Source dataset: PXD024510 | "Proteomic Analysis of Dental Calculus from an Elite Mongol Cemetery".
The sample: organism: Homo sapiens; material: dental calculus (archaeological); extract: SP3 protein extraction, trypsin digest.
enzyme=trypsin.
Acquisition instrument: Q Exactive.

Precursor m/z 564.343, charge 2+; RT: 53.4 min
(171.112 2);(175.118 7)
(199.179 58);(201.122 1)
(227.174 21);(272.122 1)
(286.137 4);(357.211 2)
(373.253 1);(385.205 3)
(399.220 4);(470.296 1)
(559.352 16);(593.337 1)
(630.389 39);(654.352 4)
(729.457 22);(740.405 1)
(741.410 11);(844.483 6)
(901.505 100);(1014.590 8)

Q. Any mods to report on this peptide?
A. No, there is none to report.

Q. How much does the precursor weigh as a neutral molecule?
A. Take the m/z, subtract 1.00728, multiply what remains by 2, and you get 1126.671 Da.

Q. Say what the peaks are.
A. 901.505 (y9) | 199.179 (a2) | 630.389 (y6) | 729.457 (y7) | 227.174 (b2) | 559.352 (y5) | 1014.590 (y10) | 175.118 (y1) | 844.483 (y8) | 286.137 (int(LGD)) | 399.220 (b4) | 385.205 (int(LGDV)) | 357.211 (int(VASV)) | 171.112 (int(LG)) | 272.122 (int(GDV)) | 373.253 (y3)

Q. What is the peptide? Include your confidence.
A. {"LLGDVASVVVR": 0.99}

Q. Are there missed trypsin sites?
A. No missed cleavages.